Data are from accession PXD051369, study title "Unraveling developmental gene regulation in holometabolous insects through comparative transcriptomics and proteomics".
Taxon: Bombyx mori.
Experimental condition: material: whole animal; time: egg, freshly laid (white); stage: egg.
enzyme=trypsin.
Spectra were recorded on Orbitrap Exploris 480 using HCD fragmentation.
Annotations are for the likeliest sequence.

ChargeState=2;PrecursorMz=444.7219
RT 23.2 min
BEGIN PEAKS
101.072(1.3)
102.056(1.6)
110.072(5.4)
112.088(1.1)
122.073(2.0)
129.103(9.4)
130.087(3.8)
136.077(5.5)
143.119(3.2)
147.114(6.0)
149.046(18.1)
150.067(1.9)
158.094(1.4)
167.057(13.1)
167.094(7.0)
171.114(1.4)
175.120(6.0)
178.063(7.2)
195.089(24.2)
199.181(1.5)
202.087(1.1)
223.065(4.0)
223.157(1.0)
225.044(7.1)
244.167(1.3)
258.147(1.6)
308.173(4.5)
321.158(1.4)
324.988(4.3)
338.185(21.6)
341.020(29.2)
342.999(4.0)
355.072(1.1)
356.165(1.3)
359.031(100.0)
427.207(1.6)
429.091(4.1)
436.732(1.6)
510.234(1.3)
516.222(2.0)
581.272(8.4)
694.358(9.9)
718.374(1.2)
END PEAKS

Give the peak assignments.
* 175.12 = y1
* 338.19 = y2
* 510.23 = y4
* 581.27 = y5
* 694.36 = y6
* 195.09 = b2
* 308.17 = b3
* 158.09 = y1-NH3
* 321.16 = y2-NH3
* 167.09 = a2
* 110.07 = imm. H
* 112.09 = imm. R-NH3
* 136.08 = imm. Y

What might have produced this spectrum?
GHLAGDYR, probability 99%

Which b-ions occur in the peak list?
b2 and b3.